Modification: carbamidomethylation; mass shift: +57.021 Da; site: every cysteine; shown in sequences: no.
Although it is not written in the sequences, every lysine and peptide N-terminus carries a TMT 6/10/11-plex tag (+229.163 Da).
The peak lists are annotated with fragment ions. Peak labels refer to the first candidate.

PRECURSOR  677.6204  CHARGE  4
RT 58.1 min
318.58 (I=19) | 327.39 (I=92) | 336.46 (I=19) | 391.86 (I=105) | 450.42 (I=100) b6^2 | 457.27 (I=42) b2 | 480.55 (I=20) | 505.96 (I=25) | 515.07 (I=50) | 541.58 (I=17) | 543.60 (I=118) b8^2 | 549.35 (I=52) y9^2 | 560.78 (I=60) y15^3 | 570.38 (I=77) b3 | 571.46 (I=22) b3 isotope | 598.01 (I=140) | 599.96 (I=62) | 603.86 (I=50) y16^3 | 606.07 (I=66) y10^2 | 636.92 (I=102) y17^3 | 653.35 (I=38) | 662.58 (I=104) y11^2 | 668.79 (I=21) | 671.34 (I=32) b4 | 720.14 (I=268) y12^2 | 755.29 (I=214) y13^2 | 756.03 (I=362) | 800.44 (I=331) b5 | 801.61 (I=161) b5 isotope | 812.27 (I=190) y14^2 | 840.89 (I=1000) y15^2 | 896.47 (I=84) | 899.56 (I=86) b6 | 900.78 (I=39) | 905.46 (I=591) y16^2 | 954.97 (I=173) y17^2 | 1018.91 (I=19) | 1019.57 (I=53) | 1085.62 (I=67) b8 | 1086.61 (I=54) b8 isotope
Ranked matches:
- LNLTEVEGLADLIHAETEAQRR 0.99
Bonds covered: 12 of 21 | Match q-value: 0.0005 | Source protein: 5-taurinomethyluridine-[tRNA] synthase subunit GTPB3, mitochondrial (GTPBP3, Q969Y2) | Protein positions: 153-174 | Protein's organism: Homo sapiens

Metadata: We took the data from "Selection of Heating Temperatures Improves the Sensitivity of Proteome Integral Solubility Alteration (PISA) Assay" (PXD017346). Taxonomy: Homo sapiens. Digestion: trypsin. Acquisition: CID on Orbitrap Fusion. Expect fragment mass errors of up to 0.5 m/z.